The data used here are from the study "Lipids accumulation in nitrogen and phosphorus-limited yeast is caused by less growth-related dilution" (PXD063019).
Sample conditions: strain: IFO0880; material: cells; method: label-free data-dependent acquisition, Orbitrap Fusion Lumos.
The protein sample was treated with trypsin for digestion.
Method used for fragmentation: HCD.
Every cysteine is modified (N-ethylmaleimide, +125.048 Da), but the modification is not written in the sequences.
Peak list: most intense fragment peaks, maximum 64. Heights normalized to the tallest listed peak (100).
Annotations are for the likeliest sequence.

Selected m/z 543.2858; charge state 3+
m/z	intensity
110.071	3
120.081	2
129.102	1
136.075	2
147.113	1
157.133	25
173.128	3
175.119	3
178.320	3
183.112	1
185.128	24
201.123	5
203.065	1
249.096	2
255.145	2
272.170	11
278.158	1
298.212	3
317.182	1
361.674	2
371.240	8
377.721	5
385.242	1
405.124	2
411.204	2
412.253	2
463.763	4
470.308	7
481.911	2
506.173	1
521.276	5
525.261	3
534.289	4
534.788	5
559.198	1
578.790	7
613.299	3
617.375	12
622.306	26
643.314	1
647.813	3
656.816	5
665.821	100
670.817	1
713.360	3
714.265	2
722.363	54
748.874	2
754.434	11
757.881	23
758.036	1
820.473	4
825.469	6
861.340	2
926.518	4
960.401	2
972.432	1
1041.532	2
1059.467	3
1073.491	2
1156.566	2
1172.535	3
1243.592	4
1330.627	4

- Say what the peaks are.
  175.12 y1, 272.17 y2, 371.24 y3, 470.31 y4, 617.38 y5, 754.43 y6, 377.72 y6++, 825.47 y7, 926.52 y8, 463.76 y8++, 521.28 y9++, 1156.57 y10, 578.79 y10++, 1243.59 y11, 622.31 y11++, 1330.63 y12, 665.82 y12++, 722.36 y13++, 481.91 y13+++, 757.88 y14++, 185.13 b2, 298.21 b3, 385.24 b4, 255.15 y2-NH3, 613.30 y11-H2O++, 656.82 y12-H2O++, 713.36 y13-H2O++, 748.87 y14-H2O++, 157.13 a2, 173.13 internal-IS-CO, 183.11 internal-IS-H2O, 201.12 internal-IS, 203.07 internal-SD, 405.12 internal-SSDD, 110.07 imm(H), 120.08 imm(F)

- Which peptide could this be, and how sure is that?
  LAISSDDTAHFVVPR, 99%